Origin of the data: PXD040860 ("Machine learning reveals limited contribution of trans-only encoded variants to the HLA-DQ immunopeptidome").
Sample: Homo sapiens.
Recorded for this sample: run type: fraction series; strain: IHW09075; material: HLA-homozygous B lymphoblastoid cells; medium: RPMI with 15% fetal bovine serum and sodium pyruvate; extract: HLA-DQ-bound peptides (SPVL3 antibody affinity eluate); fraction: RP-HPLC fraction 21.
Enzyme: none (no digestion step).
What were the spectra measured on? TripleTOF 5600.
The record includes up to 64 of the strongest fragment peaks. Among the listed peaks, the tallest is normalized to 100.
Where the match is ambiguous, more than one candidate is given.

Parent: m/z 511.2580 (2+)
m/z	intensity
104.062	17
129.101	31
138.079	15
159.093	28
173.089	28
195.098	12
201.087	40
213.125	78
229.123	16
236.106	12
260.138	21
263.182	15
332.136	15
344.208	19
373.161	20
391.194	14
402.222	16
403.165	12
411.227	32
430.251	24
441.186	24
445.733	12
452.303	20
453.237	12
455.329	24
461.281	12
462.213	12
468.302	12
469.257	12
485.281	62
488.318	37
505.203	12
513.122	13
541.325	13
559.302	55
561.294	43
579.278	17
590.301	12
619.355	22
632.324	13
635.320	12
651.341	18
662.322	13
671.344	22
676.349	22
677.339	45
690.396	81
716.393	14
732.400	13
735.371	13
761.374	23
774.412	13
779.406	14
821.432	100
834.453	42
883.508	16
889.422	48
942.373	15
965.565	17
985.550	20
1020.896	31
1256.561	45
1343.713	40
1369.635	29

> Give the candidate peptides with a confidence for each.
AEMAMKVEL (99%)

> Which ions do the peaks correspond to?
821.432 [y7], 690.396 [y6], 201.087 [b2], 488.318 [y4], 411.227 [y7 2+], 173.089 [a2], 430.251 [int. AMKV], 761.374 [b7], 619.355 [y5], 402.222 [y7-H2O 2+], 332.136 [b3], 662.322 [b6], 403.165 [b4]